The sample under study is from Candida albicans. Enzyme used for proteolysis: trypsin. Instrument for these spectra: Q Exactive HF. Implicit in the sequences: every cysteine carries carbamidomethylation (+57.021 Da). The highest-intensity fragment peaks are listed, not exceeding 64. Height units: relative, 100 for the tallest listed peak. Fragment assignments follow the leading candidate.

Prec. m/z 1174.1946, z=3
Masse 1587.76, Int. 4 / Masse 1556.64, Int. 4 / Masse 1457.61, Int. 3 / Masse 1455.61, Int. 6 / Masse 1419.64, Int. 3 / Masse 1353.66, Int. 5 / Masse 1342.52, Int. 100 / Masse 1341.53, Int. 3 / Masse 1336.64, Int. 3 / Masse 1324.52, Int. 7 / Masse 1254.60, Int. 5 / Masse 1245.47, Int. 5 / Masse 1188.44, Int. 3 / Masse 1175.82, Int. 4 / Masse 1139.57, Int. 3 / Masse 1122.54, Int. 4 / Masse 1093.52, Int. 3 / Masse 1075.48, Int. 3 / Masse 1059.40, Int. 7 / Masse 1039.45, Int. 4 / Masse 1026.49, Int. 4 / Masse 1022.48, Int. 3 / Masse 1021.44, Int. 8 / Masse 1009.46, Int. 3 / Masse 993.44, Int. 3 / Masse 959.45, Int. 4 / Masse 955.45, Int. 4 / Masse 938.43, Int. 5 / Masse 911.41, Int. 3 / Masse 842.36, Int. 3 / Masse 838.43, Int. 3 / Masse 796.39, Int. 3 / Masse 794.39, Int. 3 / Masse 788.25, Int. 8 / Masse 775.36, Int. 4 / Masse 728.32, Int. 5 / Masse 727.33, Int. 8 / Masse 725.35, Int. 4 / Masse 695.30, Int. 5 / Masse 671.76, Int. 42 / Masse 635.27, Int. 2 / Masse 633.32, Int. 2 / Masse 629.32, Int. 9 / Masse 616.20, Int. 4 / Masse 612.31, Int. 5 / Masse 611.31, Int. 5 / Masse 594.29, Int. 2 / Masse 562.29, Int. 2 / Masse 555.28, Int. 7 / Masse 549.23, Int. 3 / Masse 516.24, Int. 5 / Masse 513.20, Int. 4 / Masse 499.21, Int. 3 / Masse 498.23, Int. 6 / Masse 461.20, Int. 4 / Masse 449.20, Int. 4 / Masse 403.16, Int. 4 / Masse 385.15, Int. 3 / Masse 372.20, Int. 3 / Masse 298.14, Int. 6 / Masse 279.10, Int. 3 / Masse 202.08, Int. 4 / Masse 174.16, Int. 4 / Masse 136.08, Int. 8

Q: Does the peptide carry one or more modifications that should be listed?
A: Yes. To be listed: deamidation on N25.

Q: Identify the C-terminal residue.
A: Lysine (K)

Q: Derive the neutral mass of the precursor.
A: With 1.00728 as the proton mass, (m/z − 1.00728) × 3 = 3519.562 Da.

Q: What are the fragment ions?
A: 136.08 immonium Y | 202.08 b2 | 279.10 YD internal | 385.15 b4-H2O | 403.16 b4 | 449.20 DVYA internal | 498.23 b5-H2O | 499.21 b5-NH3 | 513.20 YAYD internal | 516.24 b5 | 555.28 y5 | 611.31 b6-H2O | 612.31 b6-NH3 | 616.20 PGEGCN(+0.98) internal | 629.32 b6 | 671.76 y13++ | 727.33 y7 | 728.32 y14++ | 775.36 b7-NH3 | 842.36 y8 | 938.43 b8-NH3 | 955.45 b8 | 1009.46 b9-NH3 | 1026.49 b9 | 1059.40 y10 | 1122.54 b10-NH3 | 1139.57 b10 | 1188.44 y11 | 1245.47 y12 | 1254.60 b11 | 1324.52 y13-H2O | 1336.64 b12-NH3 | 1342.52 y13 | 1353.66 b12 | 1455.61 y14 | 1556.64 y15 | 1587.76 b14

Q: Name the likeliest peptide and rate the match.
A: NSNSLIYYALDVYAYDVTIPGEGCN(+0.98)GDGTSYK - confident, 98%